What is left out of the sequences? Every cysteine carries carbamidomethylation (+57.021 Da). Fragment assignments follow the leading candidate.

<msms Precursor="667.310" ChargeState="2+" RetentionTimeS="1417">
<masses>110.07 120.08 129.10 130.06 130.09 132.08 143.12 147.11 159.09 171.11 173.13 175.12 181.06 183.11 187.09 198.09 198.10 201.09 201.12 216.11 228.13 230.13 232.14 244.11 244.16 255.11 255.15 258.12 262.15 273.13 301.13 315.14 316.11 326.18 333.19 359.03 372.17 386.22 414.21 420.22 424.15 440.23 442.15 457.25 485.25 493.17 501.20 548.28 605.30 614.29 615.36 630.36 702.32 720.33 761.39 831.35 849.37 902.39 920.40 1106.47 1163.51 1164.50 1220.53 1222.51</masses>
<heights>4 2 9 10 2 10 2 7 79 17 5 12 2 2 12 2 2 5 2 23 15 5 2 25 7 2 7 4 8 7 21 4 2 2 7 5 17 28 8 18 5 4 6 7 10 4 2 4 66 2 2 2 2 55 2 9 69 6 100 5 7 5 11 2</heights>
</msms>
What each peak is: 175.12 -> y1 +R; 262.15 -> y2 +S; 333.19 -> y3 +A; 420.22 -> y4 +S; 548.28 -> y5 +Q; 605.30 -> y6 +G; 720.33 -> y7 +D; 849.37 -> y8 +E; 920.40 -> y9 +A; 1106.47 -> y10 +W; 1163.51 -> y11 +G; 1220.53 -> y12 +G; 171.11 -> b2 +LG; 228.13 -> b3 +G; 414.21 -> b4 +W; 485.25 -> b5 +A; 614.29 -> b6 +E; 702.32 -> y7-H2O; 831.35 -> y8-H2O; 902.39 -> y9-H2O; 143.12 -> a2; 386.22 -> a4; 457.25 -> a5; 201.09 -> int(AE); 216.11 -> int(GW-CO); 230.13 -> int(WA-CO); 244.11 -> int(GW); 258.12 -> int(WA); 301.13 -> int(GGW); 315.14 -> int(GWA); 316.11 -> int(AED); 372.17 -> int(GGWA); 159.09 -> immonium W
First choice: LGGWAEDGQSASR (confidence 99%)
Modifications: none
Molecular formula: C55H84N18O21
Theoretical neutral mass: 1332.6058 Da
Bond coverage: 12 of 12
Protein's organism: Homo sapiens
Order not fixed by the main ion series: none

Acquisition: The sample under study is from Homo sapiens. Sample conditions: run type: fraction series; strain: MHCC97H; material: cells; health: hepatocellular carcinoma; method: Q Exactive, data-dependent LC-MS/MS. Fragmentation: HCD.